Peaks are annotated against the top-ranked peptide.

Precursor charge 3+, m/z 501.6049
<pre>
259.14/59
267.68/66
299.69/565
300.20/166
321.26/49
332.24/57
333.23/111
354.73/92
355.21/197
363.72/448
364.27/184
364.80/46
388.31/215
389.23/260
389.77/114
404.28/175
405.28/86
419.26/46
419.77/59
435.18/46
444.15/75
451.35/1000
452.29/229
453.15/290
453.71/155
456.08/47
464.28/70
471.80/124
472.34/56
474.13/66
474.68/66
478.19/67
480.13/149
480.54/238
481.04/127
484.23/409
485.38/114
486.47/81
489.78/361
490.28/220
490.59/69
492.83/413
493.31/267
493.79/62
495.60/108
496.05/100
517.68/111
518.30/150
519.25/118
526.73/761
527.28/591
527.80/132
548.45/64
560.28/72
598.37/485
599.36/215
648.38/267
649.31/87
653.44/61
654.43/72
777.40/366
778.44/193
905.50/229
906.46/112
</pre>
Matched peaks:
  451.35 y1+ +K[TMTpro]
  598.37 y2+ +M[Oxidation]
  299.69 y2++
  363.72 y3++ +Q
  492.83 y5++ +EE
  404.28 b1+ +[TMTpro]-V
  648.38 b3+ +DE
  777.40 b4+ +E
  389.23 b4++
  905.50 b5+ +Q
  453.71 b5++
  526.73 b6++ +M[Oxidation]
  419.26 y4-H2O++
  495.60 precursor-H2O+++
  452.29 y1+ isotope
  599.36 y2+ isotope
  649.31 b3+ isotope
  778.44 b4+ isotope
  906.46 b5+ isotope
ID: [TMTpro]-VDEEQM[Oxidation]K[TMTpro]
Confidence: 0.99
Other contenders: n/a
Modifications: a TMTpro tag on the N-terminus, oxidation on M6 and a TMTpro tag on K7
Formula: C51[13C]14H109N11[15N]4O22S
Explained intensity: 51%
Bonds covered: 6 of 6
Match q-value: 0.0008
Protein match: X-ray repair cross-complementing protein 5 (XRCC5, P13010)
Protein's organism: Homo sapiens
Observed mass: 1501.793 Da

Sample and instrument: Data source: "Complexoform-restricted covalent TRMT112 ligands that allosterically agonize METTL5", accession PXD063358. The sample comes from Homo sapiens. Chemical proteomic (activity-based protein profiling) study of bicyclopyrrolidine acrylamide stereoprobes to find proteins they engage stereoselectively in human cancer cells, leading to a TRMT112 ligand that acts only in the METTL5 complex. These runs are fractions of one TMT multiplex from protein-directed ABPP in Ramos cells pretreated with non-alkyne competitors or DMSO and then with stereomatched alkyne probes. Experimental condition: strain: Ramos; material: cells; extract: streptavidin enrichment of probe-labelled proteins (protein-directed ABPP); method: TMT multiplex, MS3, Orbitrap; multiplexed conditions: DMSO or competitors FWG-1A, FWG-1B, FWG-2A, FWG-2B (50 µM, 3 h) followed by alkyne probes FWG-3A, FWG-3B, FWG-4A, FWG-4B (10 µM, 1 h); fraction: 04. The protease here was trypsin. Note that fragmentation was by CID. Fragment masses are of low resolution, good to about 0.5 m/z.